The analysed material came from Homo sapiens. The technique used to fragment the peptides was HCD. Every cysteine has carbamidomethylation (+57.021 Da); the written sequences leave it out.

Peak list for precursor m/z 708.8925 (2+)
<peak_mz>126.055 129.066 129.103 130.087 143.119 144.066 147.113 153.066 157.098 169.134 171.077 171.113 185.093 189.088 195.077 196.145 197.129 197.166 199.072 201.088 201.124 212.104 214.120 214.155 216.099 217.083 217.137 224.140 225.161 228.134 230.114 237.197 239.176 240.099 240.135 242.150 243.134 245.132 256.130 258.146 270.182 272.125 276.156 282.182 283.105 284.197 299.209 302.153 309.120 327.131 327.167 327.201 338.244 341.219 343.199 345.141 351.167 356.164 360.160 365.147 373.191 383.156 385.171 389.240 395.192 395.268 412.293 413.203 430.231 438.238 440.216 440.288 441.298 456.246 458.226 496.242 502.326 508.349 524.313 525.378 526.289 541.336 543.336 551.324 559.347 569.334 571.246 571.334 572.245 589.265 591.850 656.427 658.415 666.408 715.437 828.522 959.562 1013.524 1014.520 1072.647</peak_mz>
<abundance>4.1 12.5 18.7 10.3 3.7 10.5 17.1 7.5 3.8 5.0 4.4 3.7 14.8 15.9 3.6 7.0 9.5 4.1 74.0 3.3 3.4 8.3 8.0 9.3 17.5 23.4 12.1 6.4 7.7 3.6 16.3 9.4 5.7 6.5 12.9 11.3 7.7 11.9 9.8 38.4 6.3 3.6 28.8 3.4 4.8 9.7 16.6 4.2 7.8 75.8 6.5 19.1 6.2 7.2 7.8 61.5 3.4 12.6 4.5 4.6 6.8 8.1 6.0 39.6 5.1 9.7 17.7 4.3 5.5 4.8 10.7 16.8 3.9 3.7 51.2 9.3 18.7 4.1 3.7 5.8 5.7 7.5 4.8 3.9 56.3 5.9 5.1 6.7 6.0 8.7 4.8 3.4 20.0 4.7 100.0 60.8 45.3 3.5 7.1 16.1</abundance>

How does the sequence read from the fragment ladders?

The neutral mass calculated from the precursor m/z 708.8925 and charge 2+ is 1415.770 Da.

y ladder from the C-terminus, baseline water + proton = 19.018:
y1 147.113: +128.095 = K
y2 276.156: +129.043 = E
y3 389.240: +113.084 = L/I
y4 502.326: +113.086 = L/I
y5 559.347: +57.021 = G
y6 658.415: +99.068 = V
y7 715.437: +57.022 = G
y8 828.522: +113.085 = L/I
y9 959.562: +131.040 = M
y10 1072.647: +113.085 = L/I
From the last y ion to the whole peptide (MH+): 344.13 = a gap, left open

Reading the b ions from the N-terminus, with a proton (1.007) as the start:
b2 217.083: +216.076 = a gap, perhaps D + T, or E + S
b3 345.141: +128.058 = Q
b4 458.226: +113.085 = L/I
b5 589.265: +131.039 = M

From these steps alone: [216.076 Da]QLMLGVGLLEK. Any L could be I.

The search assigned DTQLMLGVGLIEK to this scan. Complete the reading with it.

216.076 Da is DT, whose residues add up to 216.075.
Total: 1415.769 Da calculated, 1415.770 Da from the precursor.

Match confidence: high, 99%
Assigned peaks: 129.103 (y1-H2O) | 130.087 (y1-NH3) | 143.119 (int. LG-CO) | 147.113 (y1) | 157.098 (int. GV) | 171.113 (int. LG) | 189.088 (a2) | 199.072 (b2-H2O) | 212.104 (int. TQ-H2O) | 214.120 (int. GVG) | 214.155 (int. QL-CO) | 217.083 (b2) | 217.137 (int. LM-CO) | 230.114 (int. TQ) | 242.150 (int. QL) | 243.134 (int. IE) | 245.132 (int. LM) | 258.146 (y2-H2O) | 270.182 (int. LGV) | 276.156 (y2) | 284.197 (int. GLI) | 302.153 (int. MLG) | 327.131 (b3-H2O) | 327.201 (int. LGVG) | 343.199 (int. TQL) | 345.141 (b3) | 373.191 (int. QLM) | 389.240 (y3) | 430.231 (a4) | 440.216 (b4-H2O) | 458.226 (b4) | 502.326 (y4) | 541.336 (y5-H2O) | 559.347 (y5) | 572.245 (b5-NH3) | 589.265 (b5) | 591.850 (y11-H2O++) | 658.415 (y6) | 715.437 (y7) | 828.522 (y8) | 959.562 (y9) | 1072.647 (y10)